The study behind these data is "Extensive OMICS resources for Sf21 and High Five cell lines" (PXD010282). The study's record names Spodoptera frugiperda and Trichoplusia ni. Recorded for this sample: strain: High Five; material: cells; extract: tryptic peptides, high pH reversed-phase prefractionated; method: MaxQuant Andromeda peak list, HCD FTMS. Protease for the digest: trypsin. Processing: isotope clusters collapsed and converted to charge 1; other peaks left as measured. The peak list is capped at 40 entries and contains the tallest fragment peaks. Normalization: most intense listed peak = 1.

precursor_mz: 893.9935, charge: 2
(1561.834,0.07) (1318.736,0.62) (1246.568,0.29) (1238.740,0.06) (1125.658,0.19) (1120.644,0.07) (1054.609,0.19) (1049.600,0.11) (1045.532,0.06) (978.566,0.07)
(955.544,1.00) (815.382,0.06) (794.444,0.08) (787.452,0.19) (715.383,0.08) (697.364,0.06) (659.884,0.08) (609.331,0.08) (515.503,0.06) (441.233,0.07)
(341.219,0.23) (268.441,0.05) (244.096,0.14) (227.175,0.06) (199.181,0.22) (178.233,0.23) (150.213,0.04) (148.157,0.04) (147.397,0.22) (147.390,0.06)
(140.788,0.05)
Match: GTSTTTLAVPAPTIEVTK
Assignment confidence: high
Modifications: none
Calculated mass: 1785.9724 Da
Mass error: +0.0 ppm
Bonds covered: 5 of 17
Protein match: Phosphorylase b kinase regulatory subunit (LOC113507984, A0A7E5X2P8)
Protein's organism: Trichoplusia ni
Observed mass: 1785.972 Da
Order taken from the database: G1-T6, P10-A11, P12-K18
Peak annotations:
ion	m/z
int PTIE	441.233
y7	787.452
y9	955.544
y10	1054.609
y11	1125.658
y12	1238.740